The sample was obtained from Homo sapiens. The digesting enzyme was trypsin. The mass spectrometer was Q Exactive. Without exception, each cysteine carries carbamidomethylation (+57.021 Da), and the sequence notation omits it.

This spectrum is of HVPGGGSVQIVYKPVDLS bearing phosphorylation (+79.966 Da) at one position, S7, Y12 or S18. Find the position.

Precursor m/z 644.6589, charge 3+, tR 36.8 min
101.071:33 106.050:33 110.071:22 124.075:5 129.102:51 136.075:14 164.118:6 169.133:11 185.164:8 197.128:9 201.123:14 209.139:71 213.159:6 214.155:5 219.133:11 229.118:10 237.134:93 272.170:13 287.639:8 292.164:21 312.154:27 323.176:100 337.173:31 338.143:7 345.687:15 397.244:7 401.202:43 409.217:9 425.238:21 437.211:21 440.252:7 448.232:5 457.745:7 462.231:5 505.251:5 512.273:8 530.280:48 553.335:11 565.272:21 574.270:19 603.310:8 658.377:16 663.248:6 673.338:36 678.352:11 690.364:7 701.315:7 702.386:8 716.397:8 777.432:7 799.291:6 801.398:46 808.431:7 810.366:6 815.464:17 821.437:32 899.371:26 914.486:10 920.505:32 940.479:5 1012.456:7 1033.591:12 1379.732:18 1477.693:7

The site is S7, and the peptide is written HVPGGGS[+79.9663]VQIVYKPVDLS. Take y7 at 821.437, b9 at 899.371 and y8 at 920.505: this evidence fits S7 and not Y12. Supporting ion data: y1 at 106.050, y5 at 530.280 and y8 at 920.505. Fit: S7, not S18.

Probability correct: 99%
Annotation: 237.134 -> b2 | 209.139 -> a2 | 530.280 -> y5 | 801.398 -> b9-H3PO4 | 401.202 -> b9-H3PO4(2+) | 673.338 -> b8-H3PO4 | 101.071 -> imm. Q | 106.050 -> y1 | 920.505 -> y8 | 821.437 -> y7 | 337.173 -> b8-H3PO4(2+) | 312.154 -> int PVD | 899.371 -> b9 | 110.071 -> imm. H | 425.238 -> int PVDL | 292.164 -> int YK | 574.270 -> b7-H3PO4 | 658.377 -> y6 | 201.123 -> y2-H2O | 136.075 -> imm. Y | 1033.591 -> y9 | 169.133 -> int VP-CO | 219.133 -> y2 | 229.118 -> int DL | 914.486 -> b10-H3PO4 | 197.128 -> int VP | 185.164 -> int IV-CO | 287.639 -> b7-H3PO4(2+) | 512.273 -> y5-H2O | 457.745 -> b10-H3PO4(2+) | 1012.456 -> b10 | 440.252 -> int KPVD | 808.431 -> b16-H3PO4(2+) | 213.159 -> int IV | 448.232 -> b5 | 505.251 -> b6